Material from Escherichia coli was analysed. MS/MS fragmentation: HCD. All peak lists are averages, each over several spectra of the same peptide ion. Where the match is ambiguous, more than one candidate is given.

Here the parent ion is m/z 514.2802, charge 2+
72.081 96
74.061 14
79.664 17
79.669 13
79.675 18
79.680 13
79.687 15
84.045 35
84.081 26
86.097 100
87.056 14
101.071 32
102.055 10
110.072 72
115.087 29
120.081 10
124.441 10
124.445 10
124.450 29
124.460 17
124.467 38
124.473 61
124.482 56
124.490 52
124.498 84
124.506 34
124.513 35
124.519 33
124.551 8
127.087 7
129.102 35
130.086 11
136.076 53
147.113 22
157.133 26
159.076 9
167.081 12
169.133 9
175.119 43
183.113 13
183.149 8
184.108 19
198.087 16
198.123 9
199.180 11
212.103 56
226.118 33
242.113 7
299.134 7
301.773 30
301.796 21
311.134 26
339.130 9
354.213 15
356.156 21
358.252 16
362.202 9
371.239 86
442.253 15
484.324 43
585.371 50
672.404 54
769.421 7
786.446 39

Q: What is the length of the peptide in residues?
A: Peptide length = 10 residues.

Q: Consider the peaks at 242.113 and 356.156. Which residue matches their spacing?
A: Gap 114.043: asparagine (N), residue mass 114.043.

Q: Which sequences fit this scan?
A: SGPNSTLPVR (99%)

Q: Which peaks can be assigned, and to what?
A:
72.08 → imm(V)
74.06 → imm(T)
86.10 → imm(L/I)
87.06 → imm(N)
175.12 → y1
242.11 → b3
299.13 → internal PNS
339.13 → b4-NH3
354.21 → y3-NH3
356.16 → b4
371.24 → y3
442.25 → y8 2+
484.32 → y4
585.37 → y5
672.40 → y6
769.42 → y7-NH3
786.45 → y7

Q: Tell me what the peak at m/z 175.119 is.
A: At m/z 175.119: y1, corresponding to the last residue (R), charge 1+.

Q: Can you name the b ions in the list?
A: b3 and b4.